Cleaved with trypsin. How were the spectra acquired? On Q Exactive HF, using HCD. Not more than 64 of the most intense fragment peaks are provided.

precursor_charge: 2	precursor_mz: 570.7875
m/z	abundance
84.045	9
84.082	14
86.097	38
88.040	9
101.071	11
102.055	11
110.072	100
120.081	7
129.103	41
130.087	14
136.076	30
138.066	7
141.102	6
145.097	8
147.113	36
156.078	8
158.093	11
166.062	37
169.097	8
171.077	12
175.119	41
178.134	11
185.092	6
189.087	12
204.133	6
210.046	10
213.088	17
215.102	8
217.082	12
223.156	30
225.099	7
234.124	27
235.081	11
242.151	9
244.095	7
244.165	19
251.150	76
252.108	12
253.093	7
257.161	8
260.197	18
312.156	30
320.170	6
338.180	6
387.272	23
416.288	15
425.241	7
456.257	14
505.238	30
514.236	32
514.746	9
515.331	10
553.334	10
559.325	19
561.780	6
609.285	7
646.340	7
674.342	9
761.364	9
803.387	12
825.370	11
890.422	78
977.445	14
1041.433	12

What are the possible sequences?
#1 LHSEN(+0.98)GDLVR [very strong]

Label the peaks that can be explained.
[(175.119, "y1 +R"), (387.272, "y3 +LV"), (559.325, "y5 +GD"), (674.342, "y6 +N(+0.98)"), (803.387, "y7 +E"), (890.422, "y8 +S"), (514.236, "y9(2+) +H"), (251.150, "b2 +LH"), (338.180, "b3 +S"), (158.093, "y1-NH3"), (257.161, "y2-NH3"), (505.238, "y9-H2O(2+)"), (320.170, "b3-H2O"), (223.156, "a2"), (561.780, "parent-H2O(2+)"), (189.087, "internal SE-CO"), (217.082, "internal SE"), (225.099, "internal HS"), (84.045, "E-H2O immonium"), (86.097, "L/I immonium"), (88.040, "D immonium"), (102.055, "E immonium"), (110.072, "H immonium")]

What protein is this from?
Myosin-4 (unc-54, P02566, Caenorhabditis elegans), residues 1289 to 1298.